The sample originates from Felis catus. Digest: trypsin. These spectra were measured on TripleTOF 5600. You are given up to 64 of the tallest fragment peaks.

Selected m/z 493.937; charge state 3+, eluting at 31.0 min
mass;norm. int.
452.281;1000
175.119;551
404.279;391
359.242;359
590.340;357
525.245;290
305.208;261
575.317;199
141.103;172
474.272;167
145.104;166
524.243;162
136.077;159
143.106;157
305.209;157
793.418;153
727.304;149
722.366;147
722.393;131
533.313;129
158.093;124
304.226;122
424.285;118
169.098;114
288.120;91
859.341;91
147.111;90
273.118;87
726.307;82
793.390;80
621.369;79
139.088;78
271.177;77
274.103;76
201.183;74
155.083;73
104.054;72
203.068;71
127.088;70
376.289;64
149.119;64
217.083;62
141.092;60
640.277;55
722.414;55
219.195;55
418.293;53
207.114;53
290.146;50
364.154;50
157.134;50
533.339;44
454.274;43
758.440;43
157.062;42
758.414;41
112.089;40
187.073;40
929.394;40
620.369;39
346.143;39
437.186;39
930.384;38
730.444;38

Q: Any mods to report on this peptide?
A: Yes. Present: an iTRAQ 8-plex tag on the N-terminus.

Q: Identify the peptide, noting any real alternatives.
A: (itraq8)-VEGPAFTDAIR
ID confidence: secure, 99%
Alternative assignments: none close

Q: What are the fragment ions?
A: 175.12 (y1); 404.28 (b1); 359.24 (y3); 590.34 (b3); 575.32 (y5); 474.27 (y4); 793.42 (y7); 722.39 (y6); 158.09 (y1-NH3); 288.12 (internal TDA); 271.18 (y2-NH3); 376.29 (a1); 364.15 (internal FTD); 758.44 (b5); 112.09 (imm(R-NH3)); 346.14 (internal FTD-H2O); 730.44 (a5)

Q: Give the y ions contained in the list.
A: y1, y3, y4, y5, y6 and y7.